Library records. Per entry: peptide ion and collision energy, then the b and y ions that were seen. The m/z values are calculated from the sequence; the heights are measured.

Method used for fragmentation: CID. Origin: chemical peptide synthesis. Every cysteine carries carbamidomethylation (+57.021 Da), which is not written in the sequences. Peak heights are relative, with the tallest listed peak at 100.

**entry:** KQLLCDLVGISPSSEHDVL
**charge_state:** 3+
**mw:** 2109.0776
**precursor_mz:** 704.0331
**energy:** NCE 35
         m/z    Intensity   Annotation
     370.245            2           b3
     436.239            1         b7^2
     442.211           11         y8^2
     483.329            7           b4
     485.727           22         y9^2
     514.284            4         b9^2
     542.269            4        y10^2
     570.826           46        b10^2
     612.299            4           y5
     614.342           46        b11^2
     620.314            5        y12^2
     643.360            2           b5
     662.868            3        b12^2
     676.856            2        y13^2
     758.387            2           b6
     786.363            2           y7
     814.422            4        b15^2
     870.927            1        y16^2
     871.471            8           b7
     883.416           42           y8
     927.469            2        y17^2
     940.465           14        b17^2
     970.539           41           b8
     989.999          100        b18^2
     991.499           77        y18^2
    1027.560            6           b9
    1083.532            1          y10
    1140.645           15          b10
    1227.677            4          b11

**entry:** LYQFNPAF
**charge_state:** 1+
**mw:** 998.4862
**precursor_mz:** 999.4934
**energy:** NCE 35
         m/z    Intensity   Annotation
     334.176           10           y3
     405.213           10           b3
     448.219           16           y4
     552.282            6           b4
     595.287            9           y5
     666.325          100           b5
     723.346           10           y6
     763.377           10           b6
     834.414           54           b7
     886.409            1           y7

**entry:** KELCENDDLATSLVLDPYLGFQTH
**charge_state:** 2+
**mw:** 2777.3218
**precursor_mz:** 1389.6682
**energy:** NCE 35
         m/z    Intensity   Annotation
     532.251            1           y4
     589.273            6           y5
     660.302            1           b5
     702.357            7           y6
     865.420            2           y7
     889.372            7           b7
     945.486            6        y17^2
     962.473          100           y8
    1004.399            9           b8
    1060.021            2        y19^2
    1077.500           17           y9
    1117.483            6           b9
    1188.520            8          b10
    1190.584           17          y10
    1289.652           18          y11
    1402.737            3          y12
    1489.684           16          b13
    1588.752           16          b14
    1590.816           11          y14
    1661.853            5          y15
    1701.836           16          b15
    1774.937            5          y16
    1816.863           62          b16
    1889.964            4          y17

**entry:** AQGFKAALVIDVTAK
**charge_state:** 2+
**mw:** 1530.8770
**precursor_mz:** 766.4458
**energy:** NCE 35
         m/z    Intensity   Annotation
     257.124            7           b3
     319.198           13           y3
     373.226            7         y7^2
     394.227            4         b8^2
     404.193           13           b4
     418.266           29           y4
     429.768            7         y8^2
     443.761           11         b9^2
     465.287            4         y9^2
     500.806            9        y10^2
     532.288           18           b5
     533.293           18           y5
     557.816           13        b11^2
     564.853            7        y11^2
     603.325           29           b6
     607.351           11        b12^2
     638.387           20        y12^2
     646.377           64           y6
     657.874           24        b13^2
     666.898           53        y13^2
     674.362           29           b7
     693.393           16        b14^2
     730.927           31        y14^2
     745.445           49           y7
     787.446           29           b8
     858.529           44           y8
     886.515           36           b9
     929.567           58           y9
     999.599           24          b10
    1000.604          100          y10
    1114.625           36          b11
    1128.699           44          y11
    1213.694           11          b12
    1275.767            9          y12
    1314.742           13          b13
    1332.789           18          y13
    1385.779           20          b14

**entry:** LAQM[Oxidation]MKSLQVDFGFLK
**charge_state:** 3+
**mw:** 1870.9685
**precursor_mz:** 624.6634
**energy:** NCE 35
         m/z    Intensity   Annotation
     185.128            7           b2
     260.197            5           y2
     313.187           10           b3
     360.183            5         b6^2
     363.695            5         y6^2
     403.699            5         b7^2
     407.265           11           y3
     413.229           11         y7^2
     460.222           25           b4
     464.287           13           y4
     477.258           18         y8^2
     524.270           52         b9^2
     533.800           13         y9^2
     573.804           41        b10^2
     577.316           10        y10^2
     591.263           30           b5
     611.355           44           y5
     631.318            5        b11^2
     641.364           25        y11^2
     704.852           11        b12^2
     706.884           41        y12^2
     719.358           21           b6
     726.382           84           y6
     733.363            8        b13^2
     780.402           85        y13^2
     806.390           39           b7
     825.451          100           y7
     844.431           93        y14^2
     863.439           15        b15^2
     879.950           30        y15^2
     919.474           21           b8
     953.509           41           y8
    1047.533           11           b9
    1066.593            2           y9

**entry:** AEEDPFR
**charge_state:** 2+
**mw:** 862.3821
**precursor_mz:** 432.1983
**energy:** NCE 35
         m/z    Intensity   Annotation
     175.119            3           y1
     201.087           39           b2
     330.130            8           b3
     332.158            2         y5^2
     396.680            3         y6^2
     419.240           20           y3
     445.157            9           b4
     534.267           22           y4
     663.310          100           y5
     689.278            1           b6

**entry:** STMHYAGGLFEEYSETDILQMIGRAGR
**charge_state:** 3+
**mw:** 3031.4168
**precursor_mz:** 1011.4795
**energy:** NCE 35
         m/z    Intensity   Annotation
     457.186            6           b4
     557.829            5        y10^2
     620.250           11           b5
     629.384            2           y6
     665.867            2        y12^2
     691.287            8           b6
     730.388            2        y13^2
     743.819            2        b13^2
     748.308            3           b7
     773.904            2        y14^2
     787.335            2        b14^2
     805.330            3           b8
     855.436            6        y15^2
     888.483            2           y8
     902.380            2        b16^2
     918.414            5           b9
     919.957            7        y16^2
     959.894            3        b17^2
     984.478           13        y17^2
    1001.567            1           y9
    1058.012           19        y18^2
    1065.482            2          b10
    1114.651           12          y10
    1143.065           17        y20^2
    1171.576           66        y21^2
    1194.525            2          b11
    1202.527            2        b21^2
    1207.094          100        y22^2
    1229.678            1          y11
    1259.069            1        b22^2
    1287.580            1        b23^2
    1288.626           81        y23^2
    1323.567            2          b12
    1330.726            2          y12
    1357.156           13        y24^2
    1401.149            1        b25^2
    1422.676            2        y25^2
    1429.660            2        b26^2

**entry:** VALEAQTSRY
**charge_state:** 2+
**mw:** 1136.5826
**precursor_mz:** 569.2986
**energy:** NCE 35
         m/z    Intensity   Annotation
     171.113            5           b2
     182.081           10           y1
     284.197           10           b3
     338.182           13           y2
     413.239           19           b4
     425.214           26           y3
     478.762          100         b9^2
     484.277           69           b5
     519.764            2         y9^2
     526.262           33           y4
     612.335           16           b6
     654.321           36           y5
     713.383           11           b7
     725.358           49           y6
     800.415            5           b8
     854.400           32           y7
     956.516           39           b9
     967.484           21           y8
    1038.521            3           y9